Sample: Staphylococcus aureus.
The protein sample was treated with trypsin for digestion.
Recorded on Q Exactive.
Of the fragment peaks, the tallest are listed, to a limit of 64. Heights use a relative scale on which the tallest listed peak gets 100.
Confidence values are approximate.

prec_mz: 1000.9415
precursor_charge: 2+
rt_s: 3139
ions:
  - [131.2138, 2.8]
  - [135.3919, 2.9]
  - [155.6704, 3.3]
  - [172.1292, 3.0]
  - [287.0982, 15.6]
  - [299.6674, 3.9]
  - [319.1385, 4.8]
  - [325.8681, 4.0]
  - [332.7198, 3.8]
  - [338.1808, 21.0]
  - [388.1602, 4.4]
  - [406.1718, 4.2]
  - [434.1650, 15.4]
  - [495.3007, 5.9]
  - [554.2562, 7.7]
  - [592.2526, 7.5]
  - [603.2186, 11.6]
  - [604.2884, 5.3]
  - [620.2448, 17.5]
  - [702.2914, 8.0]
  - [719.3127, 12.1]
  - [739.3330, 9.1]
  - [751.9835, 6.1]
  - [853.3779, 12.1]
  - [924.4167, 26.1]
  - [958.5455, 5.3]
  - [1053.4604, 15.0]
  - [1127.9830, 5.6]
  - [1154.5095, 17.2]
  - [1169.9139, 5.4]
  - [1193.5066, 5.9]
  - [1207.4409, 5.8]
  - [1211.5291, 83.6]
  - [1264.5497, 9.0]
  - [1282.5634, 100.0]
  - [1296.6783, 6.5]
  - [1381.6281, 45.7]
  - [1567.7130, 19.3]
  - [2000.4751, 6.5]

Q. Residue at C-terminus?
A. Arginine [R].

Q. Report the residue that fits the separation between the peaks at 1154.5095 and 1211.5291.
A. That is a gap of 57.0196, so it matches glycine (G) (residue mass 57.0215).

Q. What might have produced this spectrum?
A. DNGFWVAGTEANNATDYR
Confidence: 0.99
Close rivals: none found

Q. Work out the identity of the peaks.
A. b(3) = 287.0982; int NGF = 319.1385; y(2) = 338.1808; a(4) = 406.1718; b(4) = 434.1650; y(4) = 554.2562; a(5) = 592.2526; b(5)-NH3 = 603.2186; b(5) = 620.2448; b(6)-NH3 = 702.2914; b(6) = 719.3127; y(6) = 739.3330; y(7) = 853.3779; y(8) = 924.4167; y(9) = 1053.4604; y(10) = 1154.5095; y(11)-H2O = 1193.5066; y(11) = 1211.5291; y(12)-H2O = 1264.5497; y(12) = 1282.5634; y(13) = 1381.6281; y(14) = 1567.7130

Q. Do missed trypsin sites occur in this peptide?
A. It has none.

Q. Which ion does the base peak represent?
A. m/z: 1282.5634 | Ion: y(12) | Description: the last 12 residues (AGTEANNATDYR), charge 1+

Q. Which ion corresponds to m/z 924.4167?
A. That peak, m/z 924.4167, is y(8): the last 8 residues (ANNATDYR), charge 1+.

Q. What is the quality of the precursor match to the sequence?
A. Using the theoretical m/z of 1000.9403, one obtains an error of +1.2 ppm.